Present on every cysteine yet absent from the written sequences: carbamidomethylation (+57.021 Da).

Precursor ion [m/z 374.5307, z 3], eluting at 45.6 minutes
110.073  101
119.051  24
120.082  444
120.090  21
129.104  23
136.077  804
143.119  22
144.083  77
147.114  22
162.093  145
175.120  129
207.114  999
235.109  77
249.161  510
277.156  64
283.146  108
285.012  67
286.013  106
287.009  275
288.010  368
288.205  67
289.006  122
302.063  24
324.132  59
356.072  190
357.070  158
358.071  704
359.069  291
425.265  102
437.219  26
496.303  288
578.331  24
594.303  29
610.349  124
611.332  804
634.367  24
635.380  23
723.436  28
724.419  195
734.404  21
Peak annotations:
- y1, 175.120
- y2, 288.205
- y3, 425.265
- y4, 496.303
- y5, 611.332
- y6, 724.419
- b2, 235.109
- y5-17, 594.303
- a2, 207.114
- internal-YI-28, 249.161
- internal-YI, 277.156
- internal-N[Deamidated]AH, 324.132
- internal-IN[Deamidated]AH, 437.219
- immonium H, 110.073
- immonium F, 120.082
- immonium Y, 136.077
Sequence: SFYIN[Deamidated]AHIR (0.99)
Theoretical neutral mass: 1120.5665 Da; Precursor error: +3.3 ppm; Share of listed intensity explained: 61%; Bonds covered: 7 of 8; Protein: Lysophosphatidic acid receptor 4 (LPAR4, Q99677); Location: 321-329; Taxon: Homo sapiens; Precursor neutral mass: 1120.570 Da; Order taken from the database: S1-F2

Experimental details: organism=Homo sapiens. Protease for the digest: trypsin. Ion dissociation was performed by HCD.